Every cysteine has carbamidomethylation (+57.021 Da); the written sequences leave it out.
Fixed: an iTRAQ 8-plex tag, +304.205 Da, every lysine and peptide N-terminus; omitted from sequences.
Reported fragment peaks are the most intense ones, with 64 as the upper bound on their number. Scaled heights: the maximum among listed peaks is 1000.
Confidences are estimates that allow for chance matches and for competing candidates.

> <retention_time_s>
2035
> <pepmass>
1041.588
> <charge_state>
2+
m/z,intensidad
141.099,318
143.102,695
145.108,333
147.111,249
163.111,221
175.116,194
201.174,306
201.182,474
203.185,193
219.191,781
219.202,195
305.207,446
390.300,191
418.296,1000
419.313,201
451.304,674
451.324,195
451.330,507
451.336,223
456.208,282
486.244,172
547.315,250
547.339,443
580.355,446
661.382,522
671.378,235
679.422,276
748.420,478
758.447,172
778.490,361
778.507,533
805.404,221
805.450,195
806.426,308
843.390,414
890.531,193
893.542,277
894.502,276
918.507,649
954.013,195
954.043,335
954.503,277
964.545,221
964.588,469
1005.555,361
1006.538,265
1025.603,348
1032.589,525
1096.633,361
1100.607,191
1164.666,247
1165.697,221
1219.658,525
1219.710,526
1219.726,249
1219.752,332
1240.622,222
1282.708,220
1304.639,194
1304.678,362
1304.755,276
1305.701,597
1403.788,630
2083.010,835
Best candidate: LENSGISLADVVEK
Certainty: high, 99%
Alternatives: n/a
Modifications: only the fixed ones | Elemental formula: C77[13C]14H156N22[15N]2O30 | Matched intensity: 36% | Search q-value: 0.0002 | Species: Arachis hypogaea | Precursor neutral mass: 2081.161 Da
Ion assignments: 305.207 is tag ion; 390.300 is a1; 418.296 is b1; 451.324 is y1; 547.339 is b2; 580.355 is y2; 661.382 is b3; 679.422 is y3; 748.420 is b4; 778.490 is y4; 805.450 is b5; 890.531 is a6; 893.542 is y5; 918.507 is b6; 964.545 is y6; 1005.555 is b7; 1032.589 is p-18(2+); 1100.607 is b8-18; 1164.666 is y8; 1304.678 is b10; 1403.788 is b11

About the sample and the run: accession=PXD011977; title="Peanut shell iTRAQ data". Sample from Arachis hypogaea. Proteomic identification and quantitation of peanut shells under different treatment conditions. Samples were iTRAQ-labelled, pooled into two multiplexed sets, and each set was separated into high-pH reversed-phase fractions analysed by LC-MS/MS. Digestion protease: trypsin. Acquisition instrument: TripleTOF 5600.